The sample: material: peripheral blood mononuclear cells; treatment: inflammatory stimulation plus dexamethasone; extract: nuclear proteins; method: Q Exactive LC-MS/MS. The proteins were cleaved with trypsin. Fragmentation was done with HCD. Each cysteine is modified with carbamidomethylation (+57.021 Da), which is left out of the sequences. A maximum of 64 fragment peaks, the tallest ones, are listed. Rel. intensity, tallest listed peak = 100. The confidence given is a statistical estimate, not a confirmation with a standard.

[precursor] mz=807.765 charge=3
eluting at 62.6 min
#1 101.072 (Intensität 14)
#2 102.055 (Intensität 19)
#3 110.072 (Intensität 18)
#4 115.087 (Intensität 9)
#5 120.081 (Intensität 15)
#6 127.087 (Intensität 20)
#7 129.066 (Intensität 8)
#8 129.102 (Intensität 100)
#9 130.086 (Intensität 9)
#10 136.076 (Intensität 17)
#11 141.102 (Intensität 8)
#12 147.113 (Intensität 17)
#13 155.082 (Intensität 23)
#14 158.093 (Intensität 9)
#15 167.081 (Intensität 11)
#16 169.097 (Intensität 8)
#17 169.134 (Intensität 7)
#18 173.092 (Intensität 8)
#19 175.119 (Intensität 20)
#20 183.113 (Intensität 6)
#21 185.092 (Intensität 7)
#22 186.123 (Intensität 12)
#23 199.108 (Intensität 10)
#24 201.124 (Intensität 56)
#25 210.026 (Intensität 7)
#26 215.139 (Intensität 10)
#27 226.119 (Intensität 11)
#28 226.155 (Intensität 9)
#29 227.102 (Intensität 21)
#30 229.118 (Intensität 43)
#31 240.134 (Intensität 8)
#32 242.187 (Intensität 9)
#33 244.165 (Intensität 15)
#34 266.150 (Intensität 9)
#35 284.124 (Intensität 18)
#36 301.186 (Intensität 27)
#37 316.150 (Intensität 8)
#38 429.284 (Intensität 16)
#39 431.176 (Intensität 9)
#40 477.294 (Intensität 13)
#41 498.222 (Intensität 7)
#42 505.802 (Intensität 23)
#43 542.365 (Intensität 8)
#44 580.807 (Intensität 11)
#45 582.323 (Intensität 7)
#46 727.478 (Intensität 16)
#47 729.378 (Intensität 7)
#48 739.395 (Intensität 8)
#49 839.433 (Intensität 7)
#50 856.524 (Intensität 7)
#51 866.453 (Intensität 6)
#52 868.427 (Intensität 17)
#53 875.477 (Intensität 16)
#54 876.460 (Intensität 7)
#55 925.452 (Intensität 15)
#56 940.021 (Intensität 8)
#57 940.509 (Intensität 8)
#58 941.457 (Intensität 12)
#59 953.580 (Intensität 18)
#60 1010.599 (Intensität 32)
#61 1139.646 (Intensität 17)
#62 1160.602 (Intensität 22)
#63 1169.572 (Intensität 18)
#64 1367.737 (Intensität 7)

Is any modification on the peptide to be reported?
Modifications to report: none.

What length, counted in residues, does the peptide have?
It contains 23 residues.

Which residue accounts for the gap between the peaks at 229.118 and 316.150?
With a residue mass of 87.032, serine (S) matches the gap of 87.032.

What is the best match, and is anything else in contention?
#1 VESDLKGPEVDIEGPEGKLKGPK (confident, 99%)

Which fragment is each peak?
imm. E (102.055), int. GP-CO (127.087), y1-H2O (129.102), y1-NH3 (130.086), y1 (147.113), int. GP (155.082), int. KG (186.123), int. PE-CO (199.108), a2 (201.124), y2-H2O (226.155), int. PE (227.102), b2 (229.118), int. LK (242.187), y2 (244.165), int. GPE (284.124), y3 (301.186), b3 (316.150), y4 (429.284), b4 (431.176), y9++ (477.294), y10++ (505.802), y5 (542.365), y7 (727.478), b7 (729.378), y8 (856.524), y17++ (875.477), y9 (953.580), y10 (1010.599), y11 (1139.646), b11 (1169.572)

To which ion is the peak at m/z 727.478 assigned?
You are looking at y7 at m/z 727.478, which corresponds to the last 7 residues (GKLKGPK), charge 1+.

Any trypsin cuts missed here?
The count is 3, after K6, K18 and K20.

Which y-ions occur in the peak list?
y1, y2, y3, y4, y5, y7, y8, y9, y10, y11 and y17.

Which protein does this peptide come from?
Neuroblast differentiation-associated protein AHNAK (AHNAK, Q09666), residues 4484 to 4506.